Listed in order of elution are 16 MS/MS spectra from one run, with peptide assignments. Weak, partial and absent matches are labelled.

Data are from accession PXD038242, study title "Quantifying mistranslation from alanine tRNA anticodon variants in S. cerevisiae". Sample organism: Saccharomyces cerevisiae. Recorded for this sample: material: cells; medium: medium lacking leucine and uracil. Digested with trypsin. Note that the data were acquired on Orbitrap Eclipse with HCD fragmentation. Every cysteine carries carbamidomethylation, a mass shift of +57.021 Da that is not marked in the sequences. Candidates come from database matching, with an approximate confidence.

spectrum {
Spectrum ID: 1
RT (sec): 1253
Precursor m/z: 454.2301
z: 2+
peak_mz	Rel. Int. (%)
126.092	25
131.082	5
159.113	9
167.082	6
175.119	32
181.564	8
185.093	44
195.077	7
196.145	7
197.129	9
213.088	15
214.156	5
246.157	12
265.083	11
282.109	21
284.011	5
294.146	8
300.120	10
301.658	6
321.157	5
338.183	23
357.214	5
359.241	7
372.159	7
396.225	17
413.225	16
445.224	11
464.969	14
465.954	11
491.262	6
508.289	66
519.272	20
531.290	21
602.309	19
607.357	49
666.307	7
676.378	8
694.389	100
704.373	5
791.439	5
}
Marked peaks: y1 +R 175.119, y2 +A 246.157, y3 +L 359.241, y4 +C 519.272, y5 +M(ox) 666.307, y5-CH4SO 602.309, b3-NH3 372.159, a2 214.156, parent-H2O++ 445.224
Top candidate: QLM(ox)CLAR, probability 0.99
Chemical formula: C36H66N12O11S2
Share of listed intensity explained: 18%
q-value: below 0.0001
Protein: ATP-dependent bile acid permease (YBT1, P32386)
Residues whose order the peaks leave open: Q1-L2

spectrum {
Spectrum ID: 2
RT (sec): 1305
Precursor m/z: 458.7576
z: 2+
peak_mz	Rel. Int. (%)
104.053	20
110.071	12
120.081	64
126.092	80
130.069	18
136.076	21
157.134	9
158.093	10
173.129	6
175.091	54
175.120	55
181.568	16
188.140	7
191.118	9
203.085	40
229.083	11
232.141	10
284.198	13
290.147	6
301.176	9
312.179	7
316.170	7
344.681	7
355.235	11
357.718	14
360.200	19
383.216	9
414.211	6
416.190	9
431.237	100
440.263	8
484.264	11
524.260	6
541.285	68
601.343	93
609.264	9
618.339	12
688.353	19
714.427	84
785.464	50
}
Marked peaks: y1 +R 175.120, y2 +G 232.141, y3 +Q 360.200, y4 +A 431.237, y5 +K(ac) 601.343, y5++ 301.176, y6 +L 714.427, y6++ 357.718, y7 +A 785.464, b2 +MA 203.085, b3 +L 316.170, y1-NH3 158.093, y4-NH3 414.211, a2 175.091, internal LK(ac) 284.198, internal ALK(ac) 355.235, imm(M) 104.053, imm(K(ac)-NH3) 126.092
Top candidate: MALK(ac)AQGR, probability 0.99
Chemical formula: C38H69N13O11S
Share of listed intensity explained: 66%
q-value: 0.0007
Protein: S-adenosylmethionine permease SAM3 (SAM3, Q08986)
Residues whose order the peaks leave open: none

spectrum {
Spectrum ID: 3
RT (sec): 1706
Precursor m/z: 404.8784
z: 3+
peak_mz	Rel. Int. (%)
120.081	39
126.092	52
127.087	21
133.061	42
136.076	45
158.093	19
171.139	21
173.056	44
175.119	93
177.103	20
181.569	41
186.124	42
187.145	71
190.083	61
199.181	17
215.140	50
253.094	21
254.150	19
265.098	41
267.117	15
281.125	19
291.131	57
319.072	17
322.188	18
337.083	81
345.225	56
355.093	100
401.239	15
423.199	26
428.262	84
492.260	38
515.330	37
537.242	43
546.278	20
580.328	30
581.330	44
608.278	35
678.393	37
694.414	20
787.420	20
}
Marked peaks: y1 +R 175.119, y3 +GL 345.225, y4 +M(ox) 492.260, b2 +DH 253.094, b3 +K(ac) 423.199, b4 +N 537.242, b5 +A 608.278, y1-NH3 158.093, y4-CH4SO 428.262, imm(K(ac)-NH3) 126.092
Top candidate: DHK(ac)NALM(ox)GLR, probability 0.99
Chemical formula: C50H85N17O16S
Share of listed intensity explained: 30%
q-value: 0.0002
Protein: Nucleolar protein 4 (NOP4, P37838)
Residues whose order the peaks leave open: D1-H2, G8-L9

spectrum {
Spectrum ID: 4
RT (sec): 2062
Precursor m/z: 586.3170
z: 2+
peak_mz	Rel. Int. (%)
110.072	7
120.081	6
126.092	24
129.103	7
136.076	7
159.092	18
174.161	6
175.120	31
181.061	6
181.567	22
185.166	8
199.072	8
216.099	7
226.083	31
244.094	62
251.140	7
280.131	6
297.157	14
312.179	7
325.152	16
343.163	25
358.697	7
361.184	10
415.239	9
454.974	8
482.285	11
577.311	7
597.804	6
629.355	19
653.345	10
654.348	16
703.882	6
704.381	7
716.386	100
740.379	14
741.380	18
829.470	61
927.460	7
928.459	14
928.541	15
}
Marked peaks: y1 +R 175.120, y2 +H 312.179, y3 +K(ac) 482.285, y4 +F 629.355, y5 +S 716.386, y5++ 358.697, y6 +I 829.470, y6++ 415.239, y7 +V 928.541, b2 +EN 244.094, b3 +V 343.163, b2-H2O 226.083, b3-H2O 325.152, a2 216.099, parent-H2O++ 577.311, imm(H) 110.072, imm(F) 120.081, imm(K(ac)-NH3) 126.092
Top candidate: ENVISFK(ac)HR, probability 0.99
Chemical formula: C52H82N16O15
Share of listed intensity explained: 66%
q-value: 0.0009
Protein: rDNA transcriptional regulator POL5 (POL5, P39985)
Residues whose order the peaks leave open: E1-N2

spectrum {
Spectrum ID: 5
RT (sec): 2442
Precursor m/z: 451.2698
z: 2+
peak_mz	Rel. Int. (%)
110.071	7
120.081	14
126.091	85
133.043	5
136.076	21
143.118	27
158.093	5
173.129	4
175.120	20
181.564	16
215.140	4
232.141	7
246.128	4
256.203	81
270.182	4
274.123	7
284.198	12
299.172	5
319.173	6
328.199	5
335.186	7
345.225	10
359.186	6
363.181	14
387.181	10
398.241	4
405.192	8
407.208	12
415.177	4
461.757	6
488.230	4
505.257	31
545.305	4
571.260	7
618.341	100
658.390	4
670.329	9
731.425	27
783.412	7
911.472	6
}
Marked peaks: y1 +R 175.120, y2 +G 232.141, y3 +I 345.225, y4 +C 505.257, y5 +I 618.341, y6 +I 731.425, b2 +K(ac)I 284.198, y1-NH3 158.093, y3-NH3 328.199, y4-NH3 488.230, a1 143.118, a2 256.203, internal IC-CO 246.128, internal IC 274.123, imm(K(ac)-NH3) 126.091, imm(C(cam)) 133.043
Top candidate: K(ac)IICIGR, probability 0.99
Chemical formula: C39H72N12O10S
Share of listed intensity explained: 70%
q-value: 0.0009
Protein: Oxaloacetate tautomerase FMP41, mitochondrial (FMP41, P53889)
Residues whose order the peaks leave open: none

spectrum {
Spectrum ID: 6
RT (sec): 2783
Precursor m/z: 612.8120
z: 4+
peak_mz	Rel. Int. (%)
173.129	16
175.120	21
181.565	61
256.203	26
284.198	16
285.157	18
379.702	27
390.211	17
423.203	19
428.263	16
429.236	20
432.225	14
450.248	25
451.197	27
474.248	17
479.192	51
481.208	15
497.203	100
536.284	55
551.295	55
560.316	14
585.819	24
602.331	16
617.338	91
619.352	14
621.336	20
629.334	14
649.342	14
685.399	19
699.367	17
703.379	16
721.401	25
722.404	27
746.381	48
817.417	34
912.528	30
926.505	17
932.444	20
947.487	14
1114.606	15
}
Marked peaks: y1 +R 175.120, y3 +NT 390.211, y4 +K(ac) 560.316, y5 +G 617.338, y6 +E 746.381, y7 +A 817.417, y8 +D 932.444, b6 621.336, b7++ +H 379.702, b8++ +V 429.236, b10++ +VD 536.284, b11++ +V 585.819, b12++ +S 629.334, b14-H2O++ 699.367
Top candidate: HADALIHVVDVSGTTDAEGK(ac)NTR, probability 0.99
Chemical formula: C102H166N32O38
Share of listed intensity explained: 38%
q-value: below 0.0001
Protein: Uncharacterized GTP-binding protein YGR210C (YGR210C, P42942)
Residues whose order the peaks leave open: H1-I6, V9-D10, G13-T15, N21-T22

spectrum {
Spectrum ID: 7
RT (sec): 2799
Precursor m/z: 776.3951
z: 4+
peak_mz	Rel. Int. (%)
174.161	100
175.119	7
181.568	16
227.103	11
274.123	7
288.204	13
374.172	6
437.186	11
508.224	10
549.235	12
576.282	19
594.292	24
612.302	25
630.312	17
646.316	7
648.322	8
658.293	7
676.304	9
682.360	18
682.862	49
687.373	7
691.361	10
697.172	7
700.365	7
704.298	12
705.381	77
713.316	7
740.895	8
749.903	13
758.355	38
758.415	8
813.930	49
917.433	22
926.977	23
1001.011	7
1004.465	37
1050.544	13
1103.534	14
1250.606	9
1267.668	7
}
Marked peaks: y1 +R 175.119, y2 +I 288.204, y5 +NED 646.316, y8 +GDV 917.433, y9 +S 1004.465, y10 +V 1103.534, y11 +F 1250.606, b12++ 700.365, b13++ +V 749.903, b14++ +Q 813.930, b16++ +PE 926.977, b12-H2O++ 691.361, b13-H2O++ 740.895, internal PEF 374.172
Top candidate: K(ac)IFHQHGIHSATVQPEFVSGDVNEDIR, probability 0.90
Chemical formula: C137H208N40O43
Share of listed intensity explained: 30%
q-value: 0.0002
Protein: Vacuolar zinc transporter ZRC1 (ZRC1, P20107)
Residues whose order the peaks leave open: K1-T12, P15-E16, G20-V22, N23-D25

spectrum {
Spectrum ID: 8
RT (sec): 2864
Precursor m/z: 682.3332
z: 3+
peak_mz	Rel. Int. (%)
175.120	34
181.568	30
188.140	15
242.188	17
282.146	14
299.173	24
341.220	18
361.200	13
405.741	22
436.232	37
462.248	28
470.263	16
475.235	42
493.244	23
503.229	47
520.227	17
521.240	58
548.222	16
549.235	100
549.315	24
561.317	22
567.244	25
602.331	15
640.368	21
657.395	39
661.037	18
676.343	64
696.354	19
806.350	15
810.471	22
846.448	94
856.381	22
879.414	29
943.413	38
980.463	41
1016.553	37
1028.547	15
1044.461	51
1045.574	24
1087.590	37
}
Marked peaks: y1 +R 175.120, y4 +GGF 436.232, y5 +L 549.315, y6 +M(ox) 696.354, y7 +C 856.381, y8 +S 943.413, y9 +T 1044.461, b3 +GIQ 299.173, y3-H2O 361.200, y8-CH4SO 879.414, y9-CH4SO 980.463, b3-NH3 282.146
Top candidate: GIQK(ac)TGSSTVTSCM(ox)LGGFR, probability 0.90
Chemical formula: C84H141N25O30S2
Share of listed intensity explained: 28%
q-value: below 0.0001
Protein: GTP cyclohydrolase 1 (FOL2, P51601)
Residues whose order the peaks leave open: G1-Q3, K4-V10, G16-F18

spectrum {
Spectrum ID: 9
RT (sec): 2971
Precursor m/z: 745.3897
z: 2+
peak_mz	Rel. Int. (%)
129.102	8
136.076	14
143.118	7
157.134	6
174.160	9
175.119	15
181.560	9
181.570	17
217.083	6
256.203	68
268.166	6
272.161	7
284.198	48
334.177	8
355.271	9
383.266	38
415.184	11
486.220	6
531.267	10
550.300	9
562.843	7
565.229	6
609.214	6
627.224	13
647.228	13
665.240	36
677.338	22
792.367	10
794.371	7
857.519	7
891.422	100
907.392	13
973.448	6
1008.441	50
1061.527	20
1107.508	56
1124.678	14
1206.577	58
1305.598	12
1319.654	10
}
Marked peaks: y1 +R 175.119, y6 677.338, y7 +D 792.367, y8 +D 907.392, y9 +T 1008.441, y10 +V 1107.508, y11 +V 1206.577, y12 +L 1319.654, b2 +K(ac)L 284.198, b3 +V 383.266, a1 143.118, a2 256.203, a3 355.271, internal TD 217.083
Top candidate: K(ac)LVVTDDGTAWSR, probability 0.99
Chemical formula: C65H104N18O22
Share of listed intensity explained: 53%
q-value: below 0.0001
Protein: MICOS complex subunit MIC12 (MIC12, P38341)
Residues whose order the peaks leave open: G8-S12

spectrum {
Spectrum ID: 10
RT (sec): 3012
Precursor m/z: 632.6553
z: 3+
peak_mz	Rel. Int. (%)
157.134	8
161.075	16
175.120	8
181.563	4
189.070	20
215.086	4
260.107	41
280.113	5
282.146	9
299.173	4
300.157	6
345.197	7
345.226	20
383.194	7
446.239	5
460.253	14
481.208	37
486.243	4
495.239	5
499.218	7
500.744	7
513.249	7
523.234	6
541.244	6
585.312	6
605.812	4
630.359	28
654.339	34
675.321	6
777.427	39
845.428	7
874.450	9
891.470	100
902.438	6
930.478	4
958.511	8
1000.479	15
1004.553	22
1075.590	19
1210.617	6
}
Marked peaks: y1 +R 175.120, y8 1000.479, y8++ 500.744, y10 +PL 1210.617, y10++ 605.812, y11++ +P 654.339, b2 +EK(ac) 300.157, b2-H2O 282.146, b3-H2O 383.194
Top candidate: EK(ac)TSTPPLPMHFNAQR, probability 0.90
Chemical formula: C83H130N24O25S
Share of listed intensity explained: 17%
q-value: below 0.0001
Protein: cAMP-dependent protein kinase regulatory subunit (BCY1, P07278)
Residues whose order the peaks leave open: E1-K2, T3-T5, P7-L8, P9-Q15

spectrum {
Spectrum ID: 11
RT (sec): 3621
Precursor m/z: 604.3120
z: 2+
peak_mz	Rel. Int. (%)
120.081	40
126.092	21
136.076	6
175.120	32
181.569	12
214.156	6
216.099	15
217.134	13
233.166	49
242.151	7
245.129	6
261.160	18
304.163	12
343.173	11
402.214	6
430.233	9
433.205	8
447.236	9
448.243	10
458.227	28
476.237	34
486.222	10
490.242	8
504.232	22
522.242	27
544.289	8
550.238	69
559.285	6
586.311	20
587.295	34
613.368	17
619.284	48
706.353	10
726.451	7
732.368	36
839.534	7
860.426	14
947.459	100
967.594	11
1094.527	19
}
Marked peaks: y1 +R 175.120, y2 +E 304.163, y3 +E 433.205, y4 +W 619.284, y5 +I 732.368, y6 +Q 860.426, y7 +S 947.459, y8 +F 1094.527, b2 +LF 261.160, a2 233.166, internal QI-CO 214.156, internal SQ 216.099, internal QI 242.151, imm(F) 120.081
Top candidate: LFSQIWEER, probability 0.99
Chemical formula: C56H82N14O16
Share of listed intensity explained: 49%
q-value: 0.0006
Protein: Nucleoporin NUP157 (NUP157, P40064)
Residues whose order the peaks leave open: none

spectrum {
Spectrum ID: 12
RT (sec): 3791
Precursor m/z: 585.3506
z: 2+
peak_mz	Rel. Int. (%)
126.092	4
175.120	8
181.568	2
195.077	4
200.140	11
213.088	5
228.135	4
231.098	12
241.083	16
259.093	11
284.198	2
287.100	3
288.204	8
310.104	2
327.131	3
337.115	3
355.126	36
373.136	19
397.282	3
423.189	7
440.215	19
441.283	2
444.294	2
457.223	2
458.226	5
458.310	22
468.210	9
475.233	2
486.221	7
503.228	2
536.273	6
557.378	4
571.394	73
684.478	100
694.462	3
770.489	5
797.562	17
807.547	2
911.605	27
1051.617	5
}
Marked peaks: y1 +R 175.120, y2 +L 288.204, y3 +K(ac) 458.310, y4 +L 571.394, y5 +I 684.478, y6 +I 797.562, y7 +N 911.605, b2 +EE 259.093, b3 +N 373.136, b4 +I 486.221, y3-NH3 441.283, b2-H2O 241.083, b3-H2O 355.126, b4-H2O 468.210, a2 231.098, a4 458.226, internal NI-CO 200.140, internal NI 228.135, internal LK(ac) 284.198, internal ILK(ac) 397.282, imm(K(ac)-NH3) 126.092
Top candidate: EENIILK(ac)LR, probability 0.99
Chemical formula: C52H92N14O16
Share of listed intensity explained: 83%
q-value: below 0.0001
Protein: Acetyl-CoA carboxylase (ACC1, Q00955)
Residues whose order the peaks leave open: none

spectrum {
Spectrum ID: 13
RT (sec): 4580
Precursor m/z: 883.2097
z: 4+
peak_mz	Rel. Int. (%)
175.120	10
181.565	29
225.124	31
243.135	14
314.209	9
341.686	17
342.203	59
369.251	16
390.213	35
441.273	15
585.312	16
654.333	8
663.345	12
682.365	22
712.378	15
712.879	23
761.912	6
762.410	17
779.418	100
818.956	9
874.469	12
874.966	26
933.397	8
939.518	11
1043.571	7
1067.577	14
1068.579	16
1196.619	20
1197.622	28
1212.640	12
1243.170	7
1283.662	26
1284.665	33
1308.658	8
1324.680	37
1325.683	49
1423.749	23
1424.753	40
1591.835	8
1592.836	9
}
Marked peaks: y1 +R 175.120, y5 585.312, y6 +P 682.365, y6++ 341.686, y7 +P 779.418, y7++ 390.213, y19++ 1043.571, b8 933.397, internal DLI 342.203, internal LIAA 369.251
Top candidate: AQNEFDDLIAAQQNAINRPNAPVFIPPPAQNR, probability 0.60

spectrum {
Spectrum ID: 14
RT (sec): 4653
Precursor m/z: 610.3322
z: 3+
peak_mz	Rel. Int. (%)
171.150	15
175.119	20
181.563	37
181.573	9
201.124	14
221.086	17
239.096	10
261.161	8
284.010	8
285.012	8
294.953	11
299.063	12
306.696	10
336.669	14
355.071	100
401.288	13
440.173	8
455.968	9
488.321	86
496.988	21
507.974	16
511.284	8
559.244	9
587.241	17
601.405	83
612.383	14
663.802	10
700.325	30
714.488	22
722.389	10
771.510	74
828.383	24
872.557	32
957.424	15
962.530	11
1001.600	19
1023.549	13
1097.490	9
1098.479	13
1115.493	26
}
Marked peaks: y1 +R 175.119, y3 +II 401.288, y4 +S 488.321, y5 +L 601.405, y6 +L 714.488, y7 +G 771.510, y8 +T 872.557, y9 +E 1001.600, b4 440.173, b5 +F 587.241, b6 +L 700.325, b7 +Q 828.383, b8 +E 957.424, b10 +TG 1115.493, b10-H2O 1097.490, b10-NH3 1098.479, a5 559.244, internal LS 201.124, internal FL 261.161
Top candidate: AACHFLQETGLLSIIR, probability 0.99
Chemical formula: C81H133N23O23S
Share of listed intensity explained: 59%
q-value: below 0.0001
Protein: Serine/threonine-protein phosphatase 2B catalytic subunit A2 (CMP2, P14747)
Residues whose order the peaks leave open: A1-H4

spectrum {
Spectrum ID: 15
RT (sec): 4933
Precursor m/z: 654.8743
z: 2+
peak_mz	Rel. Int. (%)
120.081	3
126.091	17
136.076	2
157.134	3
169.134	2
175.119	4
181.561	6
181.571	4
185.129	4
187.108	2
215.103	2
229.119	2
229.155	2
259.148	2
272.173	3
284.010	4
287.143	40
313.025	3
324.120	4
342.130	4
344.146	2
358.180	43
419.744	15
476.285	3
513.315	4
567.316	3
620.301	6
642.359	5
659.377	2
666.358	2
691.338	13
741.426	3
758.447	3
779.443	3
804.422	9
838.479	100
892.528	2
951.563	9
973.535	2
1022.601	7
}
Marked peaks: y1 +R 175.119, y2 +P 272.173, y4 +K(ac)A 513.315, y5 +E 642.359, y6 +V 741.426, y7 +P 838.479, y7++ 419.744, y8 +L 951.563, y8++ 476.285, y9 +A 1022.601, b2 +(ac)-MI 287.143, b3 +A 358.180, a2 259.148, internal IA-CO 157.134, internal IA 185.129, internal VE 229.119, internal PVEK(ac)A 567.316, imm(K(ac)-NH3) 126.091
Top candidate: (ac)-MIALPVEK(ac)APR, probability 0.99
Chemical formula: C59H101N15O16S
Share of listed intensity explained: 76%
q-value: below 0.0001
Protein: Carboxypeptidase S (CPS1, P27614)
Residues whose order the peaks leave open: M1-I2, K8-A9

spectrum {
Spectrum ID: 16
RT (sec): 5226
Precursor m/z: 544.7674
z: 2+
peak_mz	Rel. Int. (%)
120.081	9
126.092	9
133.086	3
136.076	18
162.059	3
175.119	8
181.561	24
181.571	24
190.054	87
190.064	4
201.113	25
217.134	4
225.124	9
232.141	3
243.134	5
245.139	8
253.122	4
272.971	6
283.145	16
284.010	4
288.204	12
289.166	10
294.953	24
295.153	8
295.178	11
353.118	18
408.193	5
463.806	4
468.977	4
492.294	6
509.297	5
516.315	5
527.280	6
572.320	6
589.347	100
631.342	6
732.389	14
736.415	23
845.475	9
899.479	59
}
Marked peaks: y1 +R 175.119, y2 +G 232.141, y4 +FL 492.294, y5 +P 589.347, y5++ 295.178, y6 +F 736.415, y7 +Y 899.479, b1 +(ac)-M(ox) 190.054, b2 +Y 353.118, y5-NH3 572.320, a1 162.059, internal YFP 408.193, imm(F) 120.081, imm(Y) 136.076
Top candidate: (ac)-M(ox)YFPFLGR, probability 0.99
Chemical formula: C53H73N11O12S
Share of listed intensity explained: 58%
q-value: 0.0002
Protein: Sterol esterase TGL1 (TGL1, P34163)
Residues whose order the peaks leave open: F5-L6